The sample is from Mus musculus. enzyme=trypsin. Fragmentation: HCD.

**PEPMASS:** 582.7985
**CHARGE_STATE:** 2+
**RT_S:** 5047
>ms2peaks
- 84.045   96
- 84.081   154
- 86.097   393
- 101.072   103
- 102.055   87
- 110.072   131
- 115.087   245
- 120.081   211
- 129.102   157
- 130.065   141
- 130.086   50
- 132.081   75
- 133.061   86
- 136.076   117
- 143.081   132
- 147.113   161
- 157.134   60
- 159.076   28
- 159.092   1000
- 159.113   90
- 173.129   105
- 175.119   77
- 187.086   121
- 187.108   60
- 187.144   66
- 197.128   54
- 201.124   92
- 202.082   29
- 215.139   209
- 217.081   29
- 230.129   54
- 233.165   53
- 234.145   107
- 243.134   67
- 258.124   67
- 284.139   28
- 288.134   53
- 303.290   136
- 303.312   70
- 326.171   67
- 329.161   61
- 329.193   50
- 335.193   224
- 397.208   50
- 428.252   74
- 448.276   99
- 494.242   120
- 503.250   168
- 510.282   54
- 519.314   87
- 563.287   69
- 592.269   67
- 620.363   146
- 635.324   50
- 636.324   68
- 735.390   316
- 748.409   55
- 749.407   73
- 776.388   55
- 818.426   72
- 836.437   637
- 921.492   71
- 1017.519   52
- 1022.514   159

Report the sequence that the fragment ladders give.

The precursor at m/z 582.7985, charge 2+, has a neutral mass of 1163.582 Da.

y-ion series, C-terminus onward, starting at 19.018 (water plus a proton):
y1 147.113: +128.095 = K
y2 234.145: +87.032 = S
y3 335.193: +101.048 = T
y4 448.276: +113.083 = L/I
y5 519.314: +71.038 = A
y6 620.363: +101.049 = T
y7 735.390: +115.027 = D
y8 836.437: +101.047 = T
y9 1022.514: +186.077 = W
From the last y ion up to MH+: 142.08 = a mass that would fit A + A

Series: b; read from: N-terminus; start: a proton (1.007):
b2 143.081: +142.074 = a mass that would fit A + A
b3 329.161: +186.080 = W

Result: (142.074 Da)WTDTALTSK, incomplete where a mass is shown. L is written for L/I.

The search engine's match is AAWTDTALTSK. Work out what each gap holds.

142.074 = AA (calculated 142.074)
Total: 1163.582 Da calculated, 1163.582 Da from the precursor.

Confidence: 0.99
Ions assigned: 84.08 imm K-17, 86.10 imm L/I, 115.09 a2, 129.10 y1-18, 130.09 y1-17, 143.08 b2, 147.11 y1, 159.09 imm W, 187.14 internal-LT-28, 197.13 internal-LT-18, 215.14 internal-LT, 217.08 internal-TD, 230.13 internal-AW-28, 234.15 y2, 258.12 internal-AW, 288.13 internal-WT, 329.16 b3, 335.19 y3, 448.28 y4, 503.25 y9-17^2+, 519.31 y5, 620.36 y6, 735.39 y7, 818.43 y8-18, 836.44 y8, 1022.51 y9